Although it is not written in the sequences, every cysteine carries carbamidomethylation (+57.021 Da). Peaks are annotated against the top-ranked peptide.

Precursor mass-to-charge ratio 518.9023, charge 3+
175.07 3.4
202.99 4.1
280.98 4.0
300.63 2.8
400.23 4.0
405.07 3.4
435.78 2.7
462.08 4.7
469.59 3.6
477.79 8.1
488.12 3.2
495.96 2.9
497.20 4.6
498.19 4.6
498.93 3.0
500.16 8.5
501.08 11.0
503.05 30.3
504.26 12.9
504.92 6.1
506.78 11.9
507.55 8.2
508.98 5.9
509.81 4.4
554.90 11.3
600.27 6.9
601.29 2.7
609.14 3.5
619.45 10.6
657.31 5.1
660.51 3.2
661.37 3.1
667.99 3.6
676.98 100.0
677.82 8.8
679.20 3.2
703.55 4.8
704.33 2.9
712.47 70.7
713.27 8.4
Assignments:
503.05	y5
600.27	y6 +P
657.31	y7 +G
619.45	y12(2+)
676.98	y13(2+) +D
712.47	y14(2+) +A
202.99	b2 +MA
400.23	b7(2+)
175.07	a2
601.29	y6 13C
Possible peptides:
* MADEAVCVGPAPTSK, carrying a sodium ion in place of a proton (+21.982 Da) at an undetermined site | very likely
Source protein: Propionyl-CoA carboxylase alpha chain, mitochondrial (Pcca, Q91ZA3); Protein positions: 101-115; Species: Mus musculus

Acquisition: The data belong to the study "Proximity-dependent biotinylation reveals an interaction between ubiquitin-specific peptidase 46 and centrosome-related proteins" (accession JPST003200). The biological source of the sample is Mus musculus. Recorded for this sample: strain: Neuro2a; material: cells; treatment: biotin; extract: streptavidin pull-down, SDS-PAGE gel slice, in-gel trypsin digest; method: nanoLC C18, LTQ-Orbitrap Velos Pro, data-dependent CID. The digest was prepared with trypsin. Low-resolution MS/MS; allow 0.5 m/z on fragment masses.